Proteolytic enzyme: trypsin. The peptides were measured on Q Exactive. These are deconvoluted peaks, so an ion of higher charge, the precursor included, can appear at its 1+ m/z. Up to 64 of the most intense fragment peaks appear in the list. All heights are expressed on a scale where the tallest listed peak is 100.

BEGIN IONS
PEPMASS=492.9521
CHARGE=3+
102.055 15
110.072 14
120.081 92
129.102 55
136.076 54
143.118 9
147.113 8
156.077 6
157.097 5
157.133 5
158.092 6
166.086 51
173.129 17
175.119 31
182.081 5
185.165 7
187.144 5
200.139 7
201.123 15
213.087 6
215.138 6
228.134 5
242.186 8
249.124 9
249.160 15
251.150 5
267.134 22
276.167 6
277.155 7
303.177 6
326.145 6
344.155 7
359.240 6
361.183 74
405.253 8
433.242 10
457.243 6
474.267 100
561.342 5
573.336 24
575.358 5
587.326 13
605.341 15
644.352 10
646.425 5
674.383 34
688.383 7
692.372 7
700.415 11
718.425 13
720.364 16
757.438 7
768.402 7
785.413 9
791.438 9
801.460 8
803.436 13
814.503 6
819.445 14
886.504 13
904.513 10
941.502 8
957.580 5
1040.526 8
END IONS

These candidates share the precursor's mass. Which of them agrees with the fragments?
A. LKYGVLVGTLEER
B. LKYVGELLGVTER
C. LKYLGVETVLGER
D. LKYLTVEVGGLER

Option C, LKYLGVETVLGER.

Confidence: confident
What each peak is: 175.119 (y1) | 361.183 (y3) | 474.267 (y4) | 573.336 (y5) | 674.383 (y6) | 242.186 (b2) | 405.253 (b3) | 575.358 (b5) | 904.513 (b8) | 158.092 (y1-NH3) | 344.155 (y3-NH3) | 457.243 (y4-NH3) | 785.413 (y7-H2O) | 941.502 (y9-H2O) | 886.504 (b8-H2O) | 129.102 (int. GV-CO) | 157.097 (int. GV) | 173.129 (int. TV-CO) | 201.123 (int. TV) | 249.160 (int. YL-CO) | 277.155 (int. YL) | 433.242 (int. YLGV) | 102.055 (imm E) | 136.076 (imm Y)